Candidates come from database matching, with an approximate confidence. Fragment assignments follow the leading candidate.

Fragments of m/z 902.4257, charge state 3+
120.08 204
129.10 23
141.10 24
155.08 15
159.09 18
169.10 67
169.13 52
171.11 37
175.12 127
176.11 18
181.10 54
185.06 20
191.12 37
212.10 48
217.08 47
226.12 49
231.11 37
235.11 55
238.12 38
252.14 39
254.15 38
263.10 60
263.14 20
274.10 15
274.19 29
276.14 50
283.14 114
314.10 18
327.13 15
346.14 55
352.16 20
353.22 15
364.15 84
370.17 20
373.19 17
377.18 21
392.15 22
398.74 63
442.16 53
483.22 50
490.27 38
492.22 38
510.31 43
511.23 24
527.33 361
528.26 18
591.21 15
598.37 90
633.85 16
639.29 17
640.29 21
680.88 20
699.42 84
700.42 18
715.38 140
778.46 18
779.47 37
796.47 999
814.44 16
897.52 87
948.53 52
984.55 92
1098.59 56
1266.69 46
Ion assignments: y8 at 796.47; y5 at 527.33; imm F at 120.08; y1 at 175.12; int. PAN at 283.14; y10 at 984.55; y6 at 598.37; y9 at 897.52; y7 at 699.42; int. PA at 169.10; y8++ at 398.74; int. FD at 263.10; y11 at 1098.59; int. FD-CO at 235.11; b5-H2O at 442.16; int. APG at 226.12; int. SE at 217.08; y13 at 1266.69; y5-NH3 at 510.31; int. PGV at 254.15; int. AV at 171.11; y2 at 274.19; int. PA-CO at 141.10; int. FDE at 392.15; int. PANS at 370.17; b2-H2O at 185.06; b3-H2O at 314.10; imm W at 159.09; y8-H2O at 778.46; y13++ at 633.85; int. SEG at 274.10; int. PG at 155.08; int. PGVV at 353.22; b6 at 591.21
Assignment: DSEGAMWTAVFDEPANSTPTAPGVVR
Confidence in the match: 0.90
Calculated monoisotopic mass: 2704.2439 Da
Mass error: +4.2 ppm
From protein: Serine/threonine-protein phosphatase 6 regulatory subunit 2 (PPP6R2, O75170)
Location: 707-732
Protein's organism: Homo sapiens
Precursor neutral mass: 2704.255 Da
Order not fixed by the main ion series: D1-M6, W7-E13, P14-A15, P22-V24

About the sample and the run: In terms of species, the sample is from Homo sapiens. Ion dissociation was performed by HCD.